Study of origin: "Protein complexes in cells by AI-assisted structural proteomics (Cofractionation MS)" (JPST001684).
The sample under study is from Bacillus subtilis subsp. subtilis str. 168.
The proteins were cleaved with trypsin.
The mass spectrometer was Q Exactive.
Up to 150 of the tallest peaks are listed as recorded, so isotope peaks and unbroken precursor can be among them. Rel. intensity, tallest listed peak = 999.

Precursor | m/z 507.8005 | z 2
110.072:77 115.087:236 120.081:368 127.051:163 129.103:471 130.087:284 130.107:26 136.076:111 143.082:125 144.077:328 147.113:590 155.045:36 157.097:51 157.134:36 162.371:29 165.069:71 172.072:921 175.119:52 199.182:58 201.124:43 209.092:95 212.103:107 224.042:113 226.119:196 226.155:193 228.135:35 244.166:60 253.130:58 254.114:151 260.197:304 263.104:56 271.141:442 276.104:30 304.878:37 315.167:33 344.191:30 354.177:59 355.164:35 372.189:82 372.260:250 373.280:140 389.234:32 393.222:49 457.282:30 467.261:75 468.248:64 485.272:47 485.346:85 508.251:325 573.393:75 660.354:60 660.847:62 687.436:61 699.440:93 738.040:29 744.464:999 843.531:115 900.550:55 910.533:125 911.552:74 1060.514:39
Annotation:
- 147.113: y1
- 260.197: y2
- 373.280: y3
- 573.393: y5
- 687.436: y6
- 744.464: y7
- 843.531: y8
- 900.550: y9
- 172.072: b2
- 271.141: b3
- 129.103: y1-H2O
- 130.087: y1-NH3
- 155.045: b2-NH3
- 253.130: b3-H2O
- 254.114: b3-NH3
- 144.077: a2
- 157.097: int(GV)
- 201.124: int(SI)
- 315.167: int(NSI)
- 372.189: int(GNSI)
- 130.107: y1-H2O M+1
Proposed sequence: NGVGNSILIK
Est. probability: 0.99
Error: -0.5 ppm
Cleavages seen: 8 of 9
Taxon: Bacillus subtilis
Precursor neutral mass: 1013.586 Da
Stretches of unproven order: S6-I7